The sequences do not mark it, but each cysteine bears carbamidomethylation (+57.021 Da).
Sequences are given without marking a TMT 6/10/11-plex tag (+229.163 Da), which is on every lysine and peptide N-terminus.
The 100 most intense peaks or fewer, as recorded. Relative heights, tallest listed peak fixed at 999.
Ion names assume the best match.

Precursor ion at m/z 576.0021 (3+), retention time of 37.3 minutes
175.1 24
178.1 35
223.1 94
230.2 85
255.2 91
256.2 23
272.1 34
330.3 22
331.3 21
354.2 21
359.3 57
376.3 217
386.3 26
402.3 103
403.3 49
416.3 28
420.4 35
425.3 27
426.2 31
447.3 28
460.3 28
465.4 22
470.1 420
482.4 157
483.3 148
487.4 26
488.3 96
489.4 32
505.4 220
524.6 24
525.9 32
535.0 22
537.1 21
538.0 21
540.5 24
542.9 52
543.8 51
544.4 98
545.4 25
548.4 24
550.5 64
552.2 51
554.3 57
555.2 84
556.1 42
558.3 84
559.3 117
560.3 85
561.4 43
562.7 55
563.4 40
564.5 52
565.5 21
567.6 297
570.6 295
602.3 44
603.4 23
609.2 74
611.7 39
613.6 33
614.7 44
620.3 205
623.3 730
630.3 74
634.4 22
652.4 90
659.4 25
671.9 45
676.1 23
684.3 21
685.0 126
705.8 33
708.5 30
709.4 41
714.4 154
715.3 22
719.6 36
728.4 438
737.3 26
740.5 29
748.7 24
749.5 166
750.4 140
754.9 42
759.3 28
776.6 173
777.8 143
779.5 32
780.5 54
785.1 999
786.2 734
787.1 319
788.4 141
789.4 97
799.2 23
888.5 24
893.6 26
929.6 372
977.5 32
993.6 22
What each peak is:
* 175.1 = y1
* 272.1 = y2
* 482.4 = y4
* 470.1 = y6(2+)
* 620.3 = y9(2+)
* 359.3 = b1
* 488.3 = b2
* 602.3 = b3
* 659.4 = b4
* 788.4 = b5
* 623.3 = b7(2+)
* 728.4 = b9(2+)
* 776.6 = b10(2+)
* 255.2 = y2-NH3
* 489.4 = b2 isotope
* 603.4 = b3 isotope
Potential peptides: {"EENGEVKPLPR": "99%"}
PTMs: only the fixed ones; Matched intensity: 27%; Bonds covered: 8 of 10; Protein match: Lysine-specific demethylase RSBN1L (RSBN1L, Q6PCB5); Position in protein: 185-195; Species: Homo sapiens; Precursor neutral mass: 1724.984 Da

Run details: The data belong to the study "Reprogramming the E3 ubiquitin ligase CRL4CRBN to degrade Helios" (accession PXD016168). The sample is from Homo sapiens. Conditions of this sample: run type: fraction series; strain: Jurkat; material: cells; health: T-cell acute lymphoblastic leukemia cell line; time: 4 hours; tmt channels: vehicle (DMSO) x3, ALV1 1 µM, ALV2 1 µM; fraction: 13. Peptides were produced with trypsin as the protease. Acquisition details: instrument Orbitrap Fusion Lumos, fragmentation CID. Fragment masses are of low resolution, good to about 0.5 m/z.